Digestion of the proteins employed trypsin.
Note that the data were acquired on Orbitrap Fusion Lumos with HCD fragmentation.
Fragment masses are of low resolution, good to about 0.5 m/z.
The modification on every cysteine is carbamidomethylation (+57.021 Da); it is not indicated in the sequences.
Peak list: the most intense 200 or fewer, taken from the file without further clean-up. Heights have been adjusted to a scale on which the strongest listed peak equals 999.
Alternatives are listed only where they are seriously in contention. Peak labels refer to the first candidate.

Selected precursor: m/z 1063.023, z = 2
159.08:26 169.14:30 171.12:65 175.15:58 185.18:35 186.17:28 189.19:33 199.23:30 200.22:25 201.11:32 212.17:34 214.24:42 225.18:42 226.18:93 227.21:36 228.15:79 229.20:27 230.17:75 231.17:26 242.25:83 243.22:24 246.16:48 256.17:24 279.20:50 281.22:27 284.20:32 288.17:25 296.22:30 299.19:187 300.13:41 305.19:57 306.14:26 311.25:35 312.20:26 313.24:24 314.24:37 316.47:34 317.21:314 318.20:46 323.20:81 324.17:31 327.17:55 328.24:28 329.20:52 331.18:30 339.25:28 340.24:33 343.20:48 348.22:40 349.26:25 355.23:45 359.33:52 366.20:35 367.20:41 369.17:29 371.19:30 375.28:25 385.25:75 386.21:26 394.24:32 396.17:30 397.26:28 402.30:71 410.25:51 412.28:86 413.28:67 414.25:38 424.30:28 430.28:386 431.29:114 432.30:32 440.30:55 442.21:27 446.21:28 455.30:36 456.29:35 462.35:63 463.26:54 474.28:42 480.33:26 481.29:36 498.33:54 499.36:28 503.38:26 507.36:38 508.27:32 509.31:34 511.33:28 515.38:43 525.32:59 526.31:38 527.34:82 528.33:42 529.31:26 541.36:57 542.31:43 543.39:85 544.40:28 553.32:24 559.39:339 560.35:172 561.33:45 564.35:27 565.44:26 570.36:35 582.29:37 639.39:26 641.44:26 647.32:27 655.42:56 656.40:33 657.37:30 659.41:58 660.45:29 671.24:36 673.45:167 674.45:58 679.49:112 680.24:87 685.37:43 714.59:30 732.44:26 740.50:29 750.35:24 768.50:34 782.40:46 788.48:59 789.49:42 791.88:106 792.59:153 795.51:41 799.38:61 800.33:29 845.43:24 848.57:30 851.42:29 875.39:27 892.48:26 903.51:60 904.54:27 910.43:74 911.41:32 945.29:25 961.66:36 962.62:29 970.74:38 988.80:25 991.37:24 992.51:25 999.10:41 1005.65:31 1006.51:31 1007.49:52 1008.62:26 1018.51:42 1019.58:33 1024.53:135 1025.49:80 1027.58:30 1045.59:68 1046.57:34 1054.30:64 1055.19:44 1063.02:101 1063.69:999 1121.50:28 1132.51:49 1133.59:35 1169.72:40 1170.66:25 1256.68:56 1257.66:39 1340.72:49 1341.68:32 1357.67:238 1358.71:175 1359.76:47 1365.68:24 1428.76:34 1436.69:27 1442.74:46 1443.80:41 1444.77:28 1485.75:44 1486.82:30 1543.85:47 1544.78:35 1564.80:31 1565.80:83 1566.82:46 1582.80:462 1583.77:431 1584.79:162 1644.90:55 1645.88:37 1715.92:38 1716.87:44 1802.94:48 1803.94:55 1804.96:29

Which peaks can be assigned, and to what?
462.35 is y4, 559.39 is y5 +P, 673.45 is y6 +N, 788.48 is y7 +D, 903.51 is y8 +D, 1018.51 is y9 +D, 1132.51 is y10 +N, 1357.67 is y12 +PQ, 1428.76 is y13 +A, 1485.75 is y14 +G, 1582.80 is y15 +P, 791.88 is y15++, 189.19 is b2 +ST, 317.21 is b3 +Q, 430.28 is b4 +L, 543.39 is b5 +L, 768.50 is b8 +PGA, 348.22 is y3-NH3, 541.36 is y5-H2O, 655.42 is y6-H2O, 1564.80 is y15-H2O, 171.12 is b2-H2O, 299.19 is b3-H2O, 412.28 is b4-H2O, 525.32 is b5-H2O, 402.30 is a4, 515.38 is a5, 740.50 is a8, 679.49 is b7-H2O or y12++, 1054.30 is precursor-H2O++, 431.29 is b4 13C, 544.40 is b5 13C, 674.45 is y6 13C, 904.54 is y8 13C, 1133.59 is y10 13C, 1358.71 is y12 13C, 1486.82 is y14 13C, 1583.77 is y15 13C

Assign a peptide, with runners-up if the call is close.
STQLLPGAPQNDDDNPPFAK, probability 99%

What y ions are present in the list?
y4, y5, y6, y7, y8, y9, y10, y12, y13, y14 and y15.